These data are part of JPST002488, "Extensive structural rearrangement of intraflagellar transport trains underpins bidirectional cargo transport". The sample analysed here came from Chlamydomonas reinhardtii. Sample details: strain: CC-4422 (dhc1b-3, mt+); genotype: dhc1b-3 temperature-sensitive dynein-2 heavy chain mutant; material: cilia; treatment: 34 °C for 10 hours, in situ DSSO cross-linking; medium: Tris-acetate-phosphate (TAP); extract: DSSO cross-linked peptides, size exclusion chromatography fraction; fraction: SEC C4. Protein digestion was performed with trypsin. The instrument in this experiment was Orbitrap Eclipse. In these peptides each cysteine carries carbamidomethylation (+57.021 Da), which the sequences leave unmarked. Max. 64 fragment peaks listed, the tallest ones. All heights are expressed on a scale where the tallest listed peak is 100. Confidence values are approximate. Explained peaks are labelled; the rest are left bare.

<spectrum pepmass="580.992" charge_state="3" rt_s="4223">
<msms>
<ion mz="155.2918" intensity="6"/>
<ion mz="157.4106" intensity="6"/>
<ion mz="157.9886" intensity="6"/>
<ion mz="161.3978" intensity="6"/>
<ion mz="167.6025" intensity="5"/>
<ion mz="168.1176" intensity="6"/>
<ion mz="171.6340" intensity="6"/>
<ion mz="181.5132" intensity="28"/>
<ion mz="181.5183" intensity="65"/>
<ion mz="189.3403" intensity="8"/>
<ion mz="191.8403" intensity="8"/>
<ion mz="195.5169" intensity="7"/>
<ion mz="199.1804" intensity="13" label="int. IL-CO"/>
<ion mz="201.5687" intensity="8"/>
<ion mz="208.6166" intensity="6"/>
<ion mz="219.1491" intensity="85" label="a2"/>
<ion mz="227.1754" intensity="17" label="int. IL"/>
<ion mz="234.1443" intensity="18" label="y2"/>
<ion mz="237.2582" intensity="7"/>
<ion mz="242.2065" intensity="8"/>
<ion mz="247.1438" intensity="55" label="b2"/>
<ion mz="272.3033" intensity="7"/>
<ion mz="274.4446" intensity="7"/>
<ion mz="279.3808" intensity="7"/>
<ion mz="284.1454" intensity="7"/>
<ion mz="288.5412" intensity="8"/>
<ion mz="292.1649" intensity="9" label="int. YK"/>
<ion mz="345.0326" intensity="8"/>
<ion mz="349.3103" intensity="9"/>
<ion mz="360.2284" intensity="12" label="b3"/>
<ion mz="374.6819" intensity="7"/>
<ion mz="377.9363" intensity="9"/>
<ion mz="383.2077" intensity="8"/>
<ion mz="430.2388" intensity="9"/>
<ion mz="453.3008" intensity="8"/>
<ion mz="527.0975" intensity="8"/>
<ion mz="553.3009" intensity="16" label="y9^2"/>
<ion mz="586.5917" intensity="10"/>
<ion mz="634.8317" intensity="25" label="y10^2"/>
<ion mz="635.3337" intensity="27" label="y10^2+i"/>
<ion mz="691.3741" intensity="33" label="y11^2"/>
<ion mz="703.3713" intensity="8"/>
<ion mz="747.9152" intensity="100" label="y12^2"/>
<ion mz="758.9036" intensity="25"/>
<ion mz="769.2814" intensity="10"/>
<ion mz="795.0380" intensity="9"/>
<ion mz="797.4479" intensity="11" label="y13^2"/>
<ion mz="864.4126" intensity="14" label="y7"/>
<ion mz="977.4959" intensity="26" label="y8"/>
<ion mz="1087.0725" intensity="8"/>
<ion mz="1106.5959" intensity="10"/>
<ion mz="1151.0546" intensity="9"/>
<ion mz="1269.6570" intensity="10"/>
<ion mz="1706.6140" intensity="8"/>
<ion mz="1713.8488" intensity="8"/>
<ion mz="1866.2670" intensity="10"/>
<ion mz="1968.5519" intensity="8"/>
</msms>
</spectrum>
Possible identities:
#1 FVILYKLCEDLLSK, probability 99%
PTMs: only the fixed ones
Theoretical neutral mass: 1739.9532 Da
Intensity explained: 52%
Cleavages seen: 8 of 13
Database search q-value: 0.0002
Neutral mass: 1739.954 Da
Residues the ladder does not order: C8-L12, S13-K14